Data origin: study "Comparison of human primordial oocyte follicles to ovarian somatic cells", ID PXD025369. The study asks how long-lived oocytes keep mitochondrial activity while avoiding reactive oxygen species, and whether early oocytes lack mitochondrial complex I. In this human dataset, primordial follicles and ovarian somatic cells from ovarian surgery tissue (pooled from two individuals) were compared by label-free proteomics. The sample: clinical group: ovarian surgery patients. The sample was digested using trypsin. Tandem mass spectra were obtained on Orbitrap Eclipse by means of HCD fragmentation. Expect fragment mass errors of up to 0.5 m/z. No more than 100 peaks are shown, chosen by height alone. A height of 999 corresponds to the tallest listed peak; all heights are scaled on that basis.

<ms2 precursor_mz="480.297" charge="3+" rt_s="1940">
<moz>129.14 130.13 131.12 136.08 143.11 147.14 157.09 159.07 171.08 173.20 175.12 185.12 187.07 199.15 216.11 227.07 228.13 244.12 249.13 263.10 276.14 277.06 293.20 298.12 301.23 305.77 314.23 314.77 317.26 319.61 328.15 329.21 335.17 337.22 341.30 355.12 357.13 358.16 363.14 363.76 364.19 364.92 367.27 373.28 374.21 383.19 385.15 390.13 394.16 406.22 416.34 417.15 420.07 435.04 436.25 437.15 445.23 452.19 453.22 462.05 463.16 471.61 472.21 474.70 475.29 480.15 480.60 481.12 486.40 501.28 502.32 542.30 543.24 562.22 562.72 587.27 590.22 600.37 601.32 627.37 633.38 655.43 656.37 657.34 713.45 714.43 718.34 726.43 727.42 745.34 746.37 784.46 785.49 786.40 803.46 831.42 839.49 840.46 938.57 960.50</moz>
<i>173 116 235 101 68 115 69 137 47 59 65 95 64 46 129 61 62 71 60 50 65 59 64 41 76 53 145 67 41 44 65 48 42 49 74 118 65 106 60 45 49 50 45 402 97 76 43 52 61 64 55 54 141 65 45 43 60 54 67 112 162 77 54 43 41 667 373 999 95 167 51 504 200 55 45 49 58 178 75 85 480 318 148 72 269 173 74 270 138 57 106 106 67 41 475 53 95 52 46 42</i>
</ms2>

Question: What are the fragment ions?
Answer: 147.14 y(1), 276.14 y(2), 373.28 y(3), 501.28 y(4), 600.37 y(5), 713.45 y(6), 784.46 y(7), 228.13 b(2), 341.30 b(3), 171.08 b(3)²⁺, 542.30 b(5), 655.43 b(6), 328.15 b(6)²⁺, 726.43 b(7), 363.76 b(7)²⁺, 839.49 b(8), 938.57 b(9), 129.14 y(1)-H2O, 374.21 y(3)+i, 502.32 y(4)+i, 543.24 b(5)+i, 601.32 y(5)+i, 656.37 b(6)+i, 727.42 b(7)+i, 785.49 y(7)+i, 840.46 b(8)+i

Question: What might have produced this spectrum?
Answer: {"ARLSNLALVKPEK": "confident, 99%"}

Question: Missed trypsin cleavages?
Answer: Missed cleavage count: 1; located after R2.

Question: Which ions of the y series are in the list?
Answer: y1, y2, y3, y4, y5, y6 and y7.

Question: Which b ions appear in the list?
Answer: b2, b3, b5, b6, b7, b8 and b9.